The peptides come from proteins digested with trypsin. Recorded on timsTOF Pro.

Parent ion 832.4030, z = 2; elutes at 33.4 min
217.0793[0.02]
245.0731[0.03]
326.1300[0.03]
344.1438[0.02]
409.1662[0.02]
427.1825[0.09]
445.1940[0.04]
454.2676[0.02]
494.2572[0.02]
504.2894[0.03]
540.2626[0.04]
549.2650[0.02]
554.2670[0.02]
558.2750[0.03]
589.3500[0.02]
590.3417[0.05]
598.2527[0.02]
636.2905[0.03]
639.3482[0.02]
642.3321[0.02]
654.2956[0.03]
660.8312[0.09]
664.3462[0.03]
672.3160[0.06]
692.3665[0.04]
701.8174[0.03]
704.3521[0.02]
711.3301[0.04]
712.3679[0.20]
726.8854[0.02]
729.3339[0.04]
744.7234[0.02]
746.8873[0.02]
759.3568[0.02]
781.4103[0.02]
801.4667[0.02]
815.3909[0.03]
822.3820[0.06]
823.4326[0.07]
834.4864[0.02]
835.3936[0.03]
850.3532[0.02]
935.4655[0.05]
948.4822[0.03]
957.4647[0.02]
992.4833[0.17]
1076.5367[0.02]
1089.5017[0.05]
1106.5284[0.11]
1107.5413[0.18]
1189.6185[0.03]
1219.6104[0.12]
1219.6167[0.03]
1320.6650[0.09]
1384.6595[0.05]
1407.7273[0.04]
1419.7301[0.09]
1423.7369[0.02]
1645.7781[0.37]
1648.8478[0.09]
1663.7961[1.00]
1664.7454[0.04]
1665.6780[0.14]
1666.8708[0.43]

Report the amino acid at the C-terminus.
Lysine [K].

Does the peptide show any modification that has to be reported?
None.

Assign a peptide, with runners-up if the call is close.
1. EDVTLNGIESTDDKK	0.99

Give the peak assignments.
822.3820 is y7+ | 935.4655 is y8+ | 992.4833 is y9+ | 1106.5284 is y10+ | 1219.6167 is y11+ | 1320.6650 is y12+ | 660.8312 is y12++ | 1419.7301 is y13+ | 245.0731 is b2+ | 344.1438 is b3+ | 445.1940 is b4+ | 558.2750 is b5+ | 672.3160 is b6+ | 729.3339 is b7+ | 759.3568 is b14++ | 1089.5017 is y10-NH3+ | 326.1300 is b3-H2O+ | 427.1825 is b4-H2O+ | 540.2626 is b5-H2O+ | 711.3301 is b7-H2O+ | 217.0793 is a2+ | 1663.7961 is precursor+